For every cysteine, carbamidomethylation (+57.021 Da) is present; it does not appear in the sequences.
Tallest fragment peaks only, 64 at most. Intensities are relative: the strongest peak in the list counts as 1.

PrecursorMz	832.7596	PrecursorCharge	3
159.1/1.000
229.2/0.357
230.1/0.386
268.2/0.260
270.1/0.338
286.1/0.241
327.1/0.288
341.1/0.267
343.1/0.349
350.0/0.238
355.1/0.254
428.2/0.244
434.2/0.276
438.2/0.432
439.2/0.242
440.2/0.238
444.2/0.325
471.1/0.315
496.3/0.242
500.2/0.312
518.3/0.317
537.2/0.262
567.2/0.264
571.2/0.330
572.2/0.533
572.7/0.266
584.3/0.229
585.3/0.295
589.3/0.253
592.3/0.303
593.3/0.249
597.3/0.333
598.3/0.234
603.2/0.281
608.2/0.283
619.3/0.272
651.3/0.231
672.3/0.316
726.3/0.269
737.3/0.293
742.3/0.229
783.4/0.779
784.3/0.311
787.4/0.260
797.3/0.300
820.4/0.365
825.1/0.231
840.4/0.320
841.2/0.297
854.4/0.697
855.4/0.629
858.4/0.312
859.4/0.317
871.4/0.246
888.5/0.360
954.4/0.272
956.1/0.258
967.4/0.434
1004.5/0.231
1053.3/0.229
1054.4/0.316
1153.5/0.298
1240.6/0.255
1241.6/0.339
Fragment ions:
159.1  Imm-W
230.1  b2
341.1  b3-H2O
434.2  y4
572.2  b5
584.3  b11-H2O(2+)
597.3  y5
672.3  b13(2+)
726.3  y6
783.4  y7
784.3  y7 M+1
787.4  b7
820.4  y15(2+)
840.4  b8-H2O
854.4  y8
858.4  b8
967.4  y9
1153.5  y10
1240.6  y11
Sequence: TQENVSQAITLASWLAGEYSSIK (99%)
PTMs: none
Formula: C110H174N28O38
Calculated monoisotopic mass: 2495.2544 Da
Explained intensity: 37%
Cleavages seen: 12 of 22
Protein match: Chromophore lyase CpcT/CpeT 1 (cpcT1, Q117G4)
Location: 8-30
Species: Trichodesmium erythraeum
Stretches of unproven order: T1-Q2, E3-V5, S6-Q7, I9-A12, S20-K23

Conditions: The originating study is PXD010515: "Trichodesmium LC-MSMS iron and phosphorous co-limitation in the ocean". The biological material was derived from Trichodesmium erythraeum IMS101. Experimental condition: strain: IMS101. The peptides result from digestion with trypsin. The measurements were made on Orbitrap Fusion. Fragment m/z values are accurate only to about 0.5.